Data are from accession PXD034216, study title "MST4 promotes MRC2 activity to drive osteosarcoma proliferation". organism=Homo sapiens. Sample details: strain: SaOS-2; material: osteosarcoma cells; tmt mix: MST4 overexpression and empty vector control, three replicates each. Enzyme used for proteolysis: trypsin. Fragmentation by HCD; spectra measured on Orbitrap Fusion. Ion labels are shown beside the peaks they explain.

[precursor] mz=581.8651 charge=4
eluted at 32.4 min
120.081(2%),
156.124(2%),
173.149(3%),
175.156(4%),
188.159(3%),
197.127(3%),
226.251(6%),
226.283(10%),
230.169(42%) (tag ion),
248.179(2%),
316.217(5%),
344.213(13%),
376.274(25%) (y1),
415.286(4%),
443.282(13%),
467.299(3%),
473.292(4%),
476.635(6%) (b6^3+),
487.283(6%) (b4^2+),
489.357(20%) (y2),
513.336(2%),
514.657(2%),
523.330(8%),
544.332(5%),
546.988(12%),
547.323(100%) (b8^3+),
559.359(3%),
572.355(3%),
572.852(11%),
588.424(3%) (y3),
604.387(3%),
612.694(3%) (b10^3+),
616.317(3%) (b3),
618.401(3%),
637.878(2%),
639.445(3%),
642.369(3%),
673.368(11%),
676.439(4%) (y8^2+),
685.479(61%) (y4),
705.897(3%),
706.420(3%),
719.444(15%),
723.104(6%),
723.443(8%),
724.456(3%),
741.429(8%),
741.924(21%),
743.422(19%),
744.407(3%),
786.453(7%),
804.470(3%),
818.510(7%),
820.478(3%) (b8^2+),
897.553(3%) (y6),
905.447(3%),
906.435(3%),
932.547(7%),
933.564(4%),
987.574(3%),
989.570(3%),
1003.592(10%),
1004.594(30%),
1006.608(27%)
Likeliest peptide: (+229.16)-QEEK(+229.16)PK(+229.16)PDPVLK(+229.16) 0.98
Modifications: a TMT 6/10/11-plex tag on the N-terminus, a TMT 6/10/11-plex tag on K4, a TMT 6/10/11-plex tag on K6 and a TMT 6/10/11-plex tag on K12; Molecular formula: C95[13C]16H186N20[15N]4O28; Calculated mass: 2323.4287 Da; Explained intensity: 45%; Organism: Homo sapiens; Residues the ladder does not order: Q1-E3, P5-K6, P7-D8